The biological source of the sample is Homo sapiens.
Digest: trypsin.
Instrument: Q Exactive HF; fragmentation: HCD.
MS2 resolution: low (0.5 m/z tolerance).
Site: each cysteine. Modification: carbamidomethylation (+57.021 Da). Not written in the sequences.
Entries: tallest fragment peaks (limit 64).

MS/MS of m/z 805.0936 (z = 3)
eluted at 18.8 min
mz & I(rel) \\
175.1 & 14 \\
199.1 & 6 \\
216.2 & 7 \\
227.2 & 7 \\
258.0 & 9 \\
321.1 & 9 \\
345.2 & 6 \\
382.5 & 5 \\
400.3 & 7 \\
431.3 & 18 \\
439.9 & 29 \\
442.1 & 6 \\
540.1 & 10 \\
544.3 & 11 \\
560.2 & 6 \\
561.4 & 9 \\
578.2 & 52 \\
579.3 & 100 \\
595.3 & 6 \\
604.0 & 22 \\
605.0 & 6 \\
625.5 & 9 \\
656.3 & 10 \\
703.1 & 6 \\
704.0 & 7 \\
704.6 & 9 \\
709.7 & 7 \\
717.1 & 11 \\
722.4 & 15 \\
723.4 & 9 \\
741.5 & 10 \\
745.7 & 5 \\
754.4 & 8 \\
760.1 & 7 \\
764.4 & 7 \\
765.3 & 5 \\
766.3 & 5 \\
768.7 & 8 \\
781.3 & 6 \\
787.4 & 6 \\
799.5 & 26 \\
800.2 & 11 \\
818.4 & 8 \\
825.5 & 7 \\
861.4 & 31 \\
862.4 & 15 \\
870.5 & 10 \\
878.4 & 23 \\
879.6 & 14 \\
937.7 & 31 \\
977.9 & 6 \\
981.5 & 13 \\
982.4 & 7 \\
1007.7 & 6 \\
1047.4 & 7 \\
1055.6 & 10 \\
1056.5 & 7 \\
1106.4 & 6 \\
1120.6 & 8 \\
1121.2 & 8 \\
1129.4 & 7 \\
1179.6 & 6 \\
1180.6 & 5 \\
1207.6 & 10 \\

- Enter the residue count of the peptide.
  It has 21 residues.

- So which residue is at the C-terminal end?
  R, arginine.

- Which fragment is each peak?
  y1 = 175.1, y3 = 400.3, y7²⁺ or y11-H2O³⁺ = 439.9, b5 or b10²⁺ = 540.1, y10²⁺ = 604.0, y16³⁺ = 625.5, b19³⁺ = 704.6, y12²⁺ = 717.1, y6-NH3 = 764.4, y7-NH3 = 861.4, y7-NH3 isotope = 862.4, y7 = 878.4, y7 isotope = 879.6, y16²⁺ = 937.7, b9 = 981.5, b9 isotope = 982.4, b18²⁺ = 1007.7, b11 = 1207.6

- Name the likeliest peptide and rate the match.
  - ASQPRPESKPESQIPPQRPQR [very strong, 99%]

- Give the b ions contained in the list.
  b9, b11, b18 and b19.

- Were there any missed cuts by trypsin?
  No missed sites.

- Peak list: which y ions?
  y1, y3, y7, y10, y12 and y16.